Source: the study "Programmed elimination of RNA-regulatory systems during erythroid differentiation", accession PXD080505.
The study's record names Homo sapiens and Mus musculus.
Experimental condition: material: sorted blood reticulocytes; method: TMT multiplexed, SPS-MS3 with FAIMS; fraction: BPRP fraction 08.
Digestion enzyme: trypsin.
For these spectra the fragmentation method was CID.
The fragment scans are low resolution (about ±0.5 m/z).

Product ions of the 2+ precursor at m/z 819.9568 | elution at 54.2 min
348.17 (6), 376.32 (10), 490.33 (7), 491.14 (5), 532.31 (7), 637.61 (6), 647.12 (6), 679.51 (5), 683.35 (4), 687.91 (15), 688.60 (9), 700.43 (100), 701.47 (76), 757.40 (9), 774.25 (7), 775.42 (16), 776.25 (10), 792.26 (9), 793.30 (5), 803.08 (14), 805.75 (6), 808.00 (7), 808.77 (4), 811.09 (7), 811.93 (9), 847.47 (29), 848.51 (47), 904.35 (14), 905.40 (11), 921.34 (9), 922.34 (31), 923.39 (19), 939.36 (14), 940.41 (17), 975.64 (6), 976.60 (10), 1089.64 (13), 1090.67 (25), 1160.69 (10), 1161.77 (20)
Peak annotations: y1 +K(tmt) = 376.32; y2 +N = 490.33; y4 +PL = 700.43; y5 +F = 847.47; y6 +Q = 975.64; y7 +N = 1089.64; y8 +A = 1160.69; y9++ +I = 637.61; y10++ +T = 687.91; b7 = 792.26; b8 +F = 939.36; y4-NH3 = 683.35; b3-H2O = 348.17; b5-H2O = 532.31; b7-H2O = 774.25; b7-NH3 = 775.42; b8-H2O = 921.34; b8-NH3 = 922.34; precursor-H2O++ = 811.09; precursor-NH3++ = 811.93; b7-NH3 M+1 = 776.25; b7 M+1 = 793.30; b8-NH3 M+1 = 923.39
Proposed peptide: TYTIANQFPLNK(tmt)
Probability: 0.99
PTMs: a TMT 6/10/11-plex tag on K12
Elemental formula: C73[13C]4H120N17[15N]O21
Precursor mass error: +0.6 ppm
Share of listed intensity explained: 55%
Bond coverage: 9 of 11
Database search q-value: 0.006
Observed mass: 1637.899 Da
Residues whose order the peaks leave open: T1-Y2, P9-L10